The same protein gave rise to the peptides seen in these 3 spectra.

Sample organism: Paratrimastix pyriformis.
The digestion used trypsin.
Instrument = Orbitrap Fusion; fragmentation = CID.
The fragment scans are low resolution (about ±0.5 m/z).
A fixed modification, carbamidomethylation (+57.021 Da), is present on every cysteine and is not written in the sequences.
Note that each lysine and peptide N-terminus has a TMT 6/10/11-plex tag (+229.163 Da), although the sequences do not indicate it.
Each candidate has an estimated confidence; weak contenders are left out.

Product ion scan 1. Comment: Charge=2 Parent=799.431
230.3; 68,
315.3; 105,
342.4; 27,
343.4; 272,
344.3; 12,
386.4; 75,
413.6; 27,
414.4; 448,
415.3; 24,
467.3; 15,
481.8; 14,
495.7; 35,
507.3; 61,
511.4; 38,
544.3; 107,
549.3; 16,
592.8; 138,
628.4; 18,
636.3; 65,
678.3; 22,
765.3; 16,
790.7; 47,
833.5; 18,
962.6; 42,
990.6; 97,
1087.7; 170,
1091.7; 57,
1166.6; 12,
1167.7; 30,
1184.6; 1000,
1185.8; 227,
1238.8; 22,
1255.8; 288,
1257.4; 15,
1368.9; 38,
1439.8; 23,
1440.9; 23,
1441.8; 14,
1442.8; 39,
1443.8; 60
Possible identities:
1. LAPPPQEEFQGR [very high]
Ions assigned:
507.3,y4
636.3,y5
990.6,y8
495.7,y8(2+)
1087.7,y9
544.3,y9(2+)
1184.6,y10
592.8,y10(2+)
1255.8,y11
343.4,b1
414.4,b2
511.4,b3
833.5,b6
962.6,b7
1091.7,b8
1238.8,b9
342.4,y3-H2O
1166.6,y10-H2O
1167.7,y10-NH3
315.3,a1
386.4,a2
790.7,precursor-H2O(2+)
415.3,b2 M+1
1185.8,y10 M+1

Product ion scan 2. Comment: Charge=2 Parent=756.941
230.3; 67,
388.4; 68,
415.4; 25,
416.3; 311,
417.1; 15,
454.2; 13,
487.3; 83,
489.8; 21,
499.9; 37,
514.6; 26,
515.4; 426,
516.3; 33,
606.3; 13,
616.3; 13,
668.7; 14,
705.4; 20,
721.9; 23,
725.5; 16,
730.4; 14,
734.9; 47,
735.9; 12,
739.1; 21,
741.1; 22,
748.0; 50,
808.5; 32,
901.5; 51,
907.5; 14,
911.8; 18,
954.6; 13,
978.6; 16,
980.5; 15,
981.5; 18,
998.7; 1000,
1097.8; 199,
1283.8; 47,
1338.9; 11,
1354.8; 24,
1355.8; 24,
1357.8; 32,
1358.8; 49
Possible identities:
1. WVPPVVASTTAR [very high]
Ions assigned:
705.4,y7
901.5,y9
998.7,y10
499.9,y10(2+)
1097.8,y11
416.3,b1
515.4,b2
808.5,b5
978.6,b7
1338.9,b11
388.4,a1
487.3,a2
748.0,precursor-H2O(2+)
417.1,b1 M+1
516.3,b2 M+1

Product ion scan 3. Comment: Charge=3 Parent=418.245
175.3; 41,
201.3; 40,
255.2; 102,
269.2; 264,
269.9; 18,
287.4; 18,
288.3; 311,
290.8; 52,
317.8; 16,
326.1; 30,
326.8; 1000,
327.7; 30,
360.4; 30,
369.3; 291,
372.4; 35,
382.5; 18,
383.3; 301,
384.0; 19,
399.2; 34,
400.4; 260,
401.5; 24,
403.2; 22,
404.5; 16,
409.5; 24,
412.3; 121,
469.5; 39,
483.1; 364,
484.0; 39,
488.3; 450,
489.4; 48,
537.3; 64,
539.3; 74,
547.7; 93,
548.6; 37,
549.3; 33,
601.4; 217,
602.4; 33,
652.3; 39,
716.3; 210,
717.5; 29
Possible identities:
1. GIHDIAELR [very high]
Ions assigned:
175.3,y1
288.3,y2
488.3,y4
601.4,y5
716.3,y6
400.4,b2
537.3,b3
269.2,b3(2+)
652.3,b4
326.8,b4(2+)
383.3,b5(2+)
483.1,b7(2+)
399.2,y3-H2O
372.4,a2
412.3,precursor-H2O(3+)
401.5,b2 M+1
489.4,y4 M+1
602.4,y5 M+1

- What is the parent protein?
  Ribonuclease TUDOR 1 (PAPYR_394, A0ABQ8UVL2).

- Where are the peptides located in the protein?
  GIHDIAELR (148-156), WVPPVVASTTAR (296-307), LAPPPQEEFQGR (788-799).

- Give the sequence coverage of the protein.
  33 of 917 residues, which is 4%.